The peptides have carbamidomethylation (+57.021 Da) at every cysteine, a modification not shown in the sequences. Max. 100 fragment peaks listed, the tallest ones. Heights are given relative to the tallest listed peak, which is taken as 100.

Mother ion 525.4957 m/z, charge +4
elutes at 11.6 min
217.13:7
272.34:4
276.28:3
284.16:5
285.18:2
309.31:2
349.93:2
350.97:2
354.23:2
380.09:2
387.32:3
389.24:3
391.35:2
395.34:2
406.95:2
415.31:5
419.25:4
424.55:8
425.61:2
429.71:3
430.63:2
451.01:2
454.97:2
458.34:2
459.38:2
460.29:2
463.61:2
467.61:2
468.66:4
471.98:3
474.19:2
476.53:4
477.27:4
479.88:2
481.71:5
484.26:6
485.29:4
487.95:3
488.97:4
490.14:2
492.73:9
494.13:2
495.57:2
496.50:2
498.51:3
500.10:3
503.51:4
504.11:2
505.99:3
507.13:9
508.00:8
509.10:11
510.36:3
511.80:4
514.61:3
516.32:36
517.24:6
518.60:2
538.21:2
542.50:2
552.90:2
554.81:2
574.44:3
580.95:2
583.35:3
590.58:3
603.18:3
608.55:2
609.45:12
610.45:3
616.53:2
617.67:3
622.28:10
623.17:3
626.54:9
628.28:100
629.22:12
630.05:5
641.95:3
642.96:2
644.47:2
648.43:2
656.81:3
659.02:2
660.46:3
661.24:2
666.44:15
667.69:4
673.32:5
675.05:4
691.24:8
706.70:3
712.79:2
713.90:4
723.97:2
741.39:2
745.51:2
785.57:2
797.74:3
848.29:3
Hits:
- TDGSQKTESSTEGKEQEEK with an M+1 precursor 0.85
- another sequence or form 0.15
PTMs: none
Chemical formula: C82H136N24O40
Theoretical neutral mass: 2096.9346 Da
Bond coverage: 3 of 18
Protein match: Matrin-3 (MATR3, P43243)
Residues: 612-630
Protein's organism: Homo sapiens
Neutral mass: 2097.954 Da (M+1 peak)
Order taken from the database: S4-K19
Ions assigned: 217.13: b2; 516.32: y4-NH3; 517.24: y4-NH3 13C; 609.45: y16^3+; 626.54: y11^2+ or b12^2+; 628.28: y17^3+; 666.44: y18^3+

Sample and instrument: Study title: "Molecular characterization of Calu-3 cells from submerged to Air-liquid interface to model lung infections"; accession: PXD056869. Species of origin: Homo sapiens. Sample details: strain: Calu-3; material: lung epithelial cells. The sample was digested using trypsin. How were the spectra acquired? On LTQ Orbitrap Velos, using CID. Fragments were measured at unit resolution, so match them within 0.5 m/z.